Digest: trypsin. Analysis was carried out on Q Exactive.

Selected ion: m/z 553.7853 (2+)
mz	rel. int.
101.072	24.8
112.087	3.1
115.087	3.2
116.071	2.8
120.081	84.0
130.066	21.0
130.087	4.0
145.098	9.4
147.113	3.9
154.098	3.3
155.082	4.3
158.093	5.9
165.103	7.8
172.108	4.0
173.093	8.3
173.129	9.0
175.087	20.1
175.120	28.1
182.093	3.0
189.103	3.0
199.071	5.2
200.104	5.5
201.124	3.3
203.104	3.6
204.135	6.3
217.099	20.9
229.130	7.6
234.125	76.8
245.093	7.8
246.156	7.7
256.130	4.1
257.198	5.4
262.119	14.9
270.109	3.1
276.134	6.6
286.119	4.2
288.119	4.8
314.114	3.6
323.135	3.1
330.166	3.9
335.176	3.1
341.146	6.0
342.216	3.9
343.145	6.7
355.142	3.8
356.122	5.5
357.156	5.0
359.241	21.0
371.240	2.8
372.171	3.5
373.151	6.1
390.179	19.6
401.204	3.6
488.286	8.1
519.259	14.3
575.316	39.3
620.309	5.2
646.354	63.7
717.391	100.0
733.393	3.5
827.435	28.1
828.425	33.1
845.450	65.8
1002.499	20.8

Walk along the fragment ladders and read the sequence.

The precursor at m/z 553.7853 with charge 2+ has a neutral mass of 1105.556 Da.

Starting from water plus a proton (19.018), the y series reads from the C-terminus:
y1 175.120: +156.102 = R
y2 246.156: +71.036 = A
y3 359.241: +113.085 = L/I
y4 488.286: +129.045 = E
y5 575.316: +87.030 = S
y6 646.354: +71.038 = A
y7 717.391: +71.037 = A
y8 845.450: +128.059 = Q
Gap between the last y ion and the whole peptide (MH+): 261.11 = perhaps F + N (order unknown)

With a proton (1.007) as the starting point, the b ladder from the N-terminus reads:
b2 262.119: +261.112 = perhaps F + N (order unknown)
b3 390.179: +128.060 = Q

Putting the steps together: <gap 261.112>QAASELAR. This is not a full sequence. Read L as L or I.

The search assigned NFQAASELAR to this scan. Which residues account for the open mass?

The gap of 261.112 is NF, calculated 261.111.
Peptide mass: 1105.552 Da (calculated).

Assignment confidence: 99%
Fragment annotation: immonium Q at 101.072 | immonium R-NH3 at 112.087 | immonium F at 120.081 | y1-NH3 at 158.093 | int QA-CO at 172.108 | y1 at 175.120 | int QA at 200.104 | y2-NH3 at 229.130 | a2 at 234.125 | b2-NH3 at 245.093 | y2 at 246.156 | b2 at 262.119 | int ASE-H2O at 270.109 | int FQ at 276.134 | int ASE at 288.119 | int SEL at 330.166 | y3-NH3 at 342.216 | y3 at 359.241 | b3-H2O at 372.171 | b3-NH3 at 373.151 | b3 at 390.179 | int ASEL at 401.204 | y4 at 488.286 | y5 at 575.316 | y6 at 646.354 | y7 at 717.391 | y8-H2O at 827.435 | y8-NH3 at 828.425 | y8 at 845.450
Likely co-fragmented peptide: TATVLTPSMGK, charge 2, m/z 553.30; its peaks: y1 at 147.113 | b2 at 173.093 | y2 at 204.135 | y3 at 335.176 | y5 at 519.259 | y6 at 620.309 | y7 at 733.393